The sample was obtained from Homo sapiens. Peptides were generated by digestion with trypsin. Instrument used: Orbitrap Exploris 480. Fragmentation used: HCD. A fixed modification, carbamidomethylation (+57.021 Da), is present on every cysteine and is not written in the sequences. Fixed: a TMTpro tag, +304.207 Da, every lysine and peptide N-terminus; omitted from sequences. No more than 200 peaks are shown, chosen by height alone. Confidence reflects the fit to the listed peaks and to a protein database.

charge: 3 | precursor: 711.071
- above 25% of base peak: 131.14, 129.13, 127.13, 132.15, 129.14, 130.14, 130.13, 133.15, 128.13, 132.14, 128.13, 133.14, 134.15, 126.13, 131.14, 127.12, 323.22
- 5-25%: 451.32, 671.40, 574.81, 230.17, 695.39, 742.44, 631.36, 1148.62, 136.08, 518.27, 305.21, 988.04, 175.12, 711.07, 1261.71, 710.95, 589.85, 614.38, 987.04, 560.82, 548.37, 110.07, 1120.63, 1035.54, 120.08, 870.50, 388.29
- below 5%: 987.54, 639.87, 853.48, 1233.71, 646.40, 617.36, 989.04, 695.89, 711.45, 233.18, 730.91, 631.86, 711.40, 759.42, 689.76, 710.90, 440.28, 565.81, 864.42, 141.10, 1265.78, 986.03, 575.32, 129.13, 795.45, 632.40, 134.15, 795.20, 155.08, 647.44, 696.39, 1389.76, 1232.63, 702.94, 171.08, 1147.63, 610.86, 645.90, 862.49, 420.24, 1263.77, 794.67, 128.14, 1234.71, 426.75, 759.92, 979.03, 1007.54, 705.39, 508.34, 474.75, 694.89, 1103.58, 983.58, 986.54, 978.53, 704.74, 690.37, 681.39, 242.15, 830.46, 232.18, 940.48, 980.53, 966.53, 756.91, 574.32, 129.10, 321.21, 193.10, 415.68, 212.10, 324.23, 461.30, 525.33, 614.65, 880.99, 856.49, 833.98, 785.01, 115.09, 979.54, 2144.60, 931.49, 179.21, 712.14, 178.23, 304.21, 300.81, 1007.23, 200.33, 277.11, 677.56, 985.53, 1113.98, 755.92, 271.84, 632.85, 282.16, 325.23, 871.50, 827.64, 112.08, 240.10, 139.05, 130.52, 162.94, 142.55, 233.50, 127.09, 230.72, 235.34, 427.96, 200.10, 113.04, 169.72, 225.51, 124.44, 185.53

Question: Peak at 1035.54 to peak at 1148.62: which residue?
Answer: The spacing comes out at 113.08. That corresponds to leucine or isoleucine (L/I), residue mass 113.08.

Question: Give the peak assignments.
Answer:
| m/z | ion |
|---|---|
| 451.32 | y1 |
| 614.38 | y2 |
| 671.40 | y3 |
| 742.44 | y4 |
| 870.50 | y5 |
| 983.58 | y6 |
| 856.49 | y13^2 |
| 420.24 | b1 |
| 474.75 | b6^2 |
| 1035.54 | b7 |
| 518.27 | b7^2 |
| 1148.62 | b8 |
| 574.81 | b8^2 |
| 1261.71 | b9 |
| 631.36 | b9^2 |
| 1389.76 | b10 |
| 695.39 | b10^2 |
| 730.91 | b11^2 |
| 759.42 | b12^2 |
| 853.48 | y5-NH3 |
| 931.49 | b6-NH3 |
| 565.81 | b8-H2O^2 |
| 1007.54 | a7 |
| 1120.63 | a8 |
| 1233.71 | a9 |
| 711.07 | prec^3 |
| 200.10 | internal QA |
| 242.15 | internal LQ |
| 136.08 | Y immonium |
| 305.21 | intact tag |
| 126.13 | reporter ion |
| 127.12 | reporter ion |
| 127.13 | reporter ion |
| 128.13 | reporter ion |
| 128.13 | reporter ion |
| 128.14 | reporter ion |
| 129.13 | reporter ion |
| 129.13 | reporter ion |
| 129.14 | reporter ion |
| 130.13 | reporter ion |
| 130.14 | reporter ion |
| 131.14 | reporter ion |
| 131.14 | reporter ion |
| 132.14 | reporter ion |
| 132.15 | reporter ion |
| 133.14 | reporter ion |
| 133.15 | reporter ion |
| 134.15 | reporter ion |
| 134.15 | reporter ion |
| 575.32 | b8^2 iso1 |
| 631.86 | b9^2 iso1 |
| 695.89 | b10^2 iso1 |
| 696.39 | b10^2 iso2 |
| 711.40 | prec^3 iso1 |
| 759.92 | b12^2 iso1 |
| 871.50 | y5 iso1 |
| 1234.71 | a9 iso1 |

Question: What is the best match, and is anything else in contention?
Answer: DRETAASLLQAGYK, probability 99%